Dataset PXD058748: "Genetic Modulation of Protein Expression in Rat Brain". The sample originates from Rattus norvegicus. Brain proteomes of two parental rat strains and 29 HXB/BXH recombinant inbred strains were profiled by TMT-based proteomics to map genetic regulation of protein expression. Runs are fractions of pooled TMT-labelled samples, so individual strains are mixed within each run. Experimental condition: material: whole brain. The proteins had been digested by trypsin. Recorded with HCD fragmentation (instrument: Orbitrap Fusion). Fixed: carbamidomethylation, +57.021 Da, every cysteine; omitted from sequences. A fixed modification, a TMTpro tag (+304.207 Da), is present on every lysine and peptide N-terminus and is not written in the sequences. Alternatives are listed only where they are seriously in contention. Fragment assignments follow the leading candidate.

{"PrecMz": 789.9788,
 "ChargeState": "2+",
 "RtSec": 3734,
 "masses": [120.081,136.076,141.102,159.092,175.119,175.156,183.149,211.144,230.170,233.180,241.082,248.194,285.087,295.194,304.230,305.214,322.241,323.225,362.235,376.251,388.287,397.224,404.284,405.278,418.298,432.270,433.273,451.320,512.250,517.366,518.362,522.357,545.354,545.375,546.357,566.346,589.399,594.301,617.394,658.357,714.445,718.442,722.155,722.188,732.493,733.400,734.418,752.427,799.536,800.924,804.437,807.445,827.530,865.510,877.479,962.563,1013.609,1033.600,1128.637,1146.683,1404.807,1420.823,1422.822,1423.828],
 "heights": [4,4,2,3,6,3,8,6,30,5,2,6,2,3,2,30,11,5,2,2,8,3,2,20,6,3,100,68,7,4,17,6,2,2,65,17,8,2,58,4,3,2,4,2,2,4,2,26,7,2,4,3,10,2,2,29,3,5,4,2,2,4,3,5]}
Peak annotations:
159.092 → immonium W
183.149 → internal PI-CO
211.144 → internal PI
305.214 → intact tag
397.224 → internal PIW
405.278 → a1
433.273 → b1
451.320 → y1
512.250 → internal PIWD
518.362 → a2
546.357 → b2
566.346 → y2
589.399 → a3
617.394 → b3
714.445 → b4
734.418 → y3-H2O
752.427 → y3
799.536 → a5
827.530 → b5
865.510 → y4
962.563 → y5
1013.609 → b6
1033.600 → y6
1128.637 → b7
1146.683 → y7
Candidate: QLAPIWDK (confident)
Modifications: only the fixed ones; Chemical formula: C62[13C]14H121N13[15N]4O18; Calculated mass: 1577.9427 Da; Mass error: +0.2 ppm; Intensity explained: 75%; From protein: Protein disulfide-isomerase (P4hb, P04785); Taxon: Rattus norvegicus; Observed mass: 1577.943 Da; Order not fixed by the main ion series: none